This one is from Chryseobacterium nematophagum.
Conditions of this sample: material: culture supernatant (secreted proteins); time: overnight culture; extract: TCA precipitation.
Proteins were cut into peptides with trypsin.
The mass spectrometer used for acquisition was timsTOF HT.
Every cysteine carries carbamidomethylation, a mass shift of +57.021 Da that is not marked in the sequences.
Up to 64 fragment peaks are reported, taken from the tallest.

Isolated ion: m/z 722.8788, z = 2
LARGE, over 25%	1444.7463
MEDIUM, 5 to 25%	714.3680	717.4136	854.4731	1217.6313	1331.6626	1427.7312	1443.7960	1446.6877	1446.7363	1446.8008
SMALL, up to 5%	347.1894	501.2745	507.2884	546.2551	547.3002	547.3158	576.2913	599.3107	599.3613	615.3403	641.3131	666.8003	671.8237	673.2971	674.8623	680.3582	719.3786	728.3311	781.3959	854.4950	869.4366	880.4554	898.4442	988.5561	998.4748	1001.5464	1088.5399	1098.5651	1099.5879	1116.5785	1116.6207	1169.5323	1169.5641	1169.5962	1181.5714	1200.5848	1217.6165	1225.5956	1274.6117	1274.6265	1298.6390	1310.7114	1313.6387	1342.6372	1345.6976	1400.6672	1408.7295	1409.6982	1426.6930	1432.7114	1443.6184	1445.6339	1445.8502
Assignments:
347.1894  y(3) +AEK
547.3158  y(5) +TV
717.4136  y(7) +GI
854.4731  y(8) +H
1001.5464  y(9) +F
501.2745  y(9)^2+
1116.5785  y(10) +D
1217.6165  y(11) +T
1331.6626  y(12) +N
728.3311  b(6)
898.4442  b(8) +GI
1098.5651  b(10) +TV
1169.5962  b(11) +A
1298.6390  b(12) +E
1200.5848  y(11)-17
1313.6387  y(12)-18
576.2913  b(11)-18^2+
641.3131  b(12)-17^2+
714.3680  p-17^2+
1444.7463  p
Top hit: LNTDFHGITVAEK
Reliability: very high, 99%
Other possibilities: none
Mods: none | Monoisotopic mass: 1443.7358 Da | Error: +5.0 ppm | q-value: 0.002 | Protein: Elongation factor Ts (tsf, A0A3M7L7Q4) | Position in protein: 112-124 | Taxon: Chryseobacterium nematophagum | Observed mass: 1443.743 Da | Specificity: one end was not made by the enzyme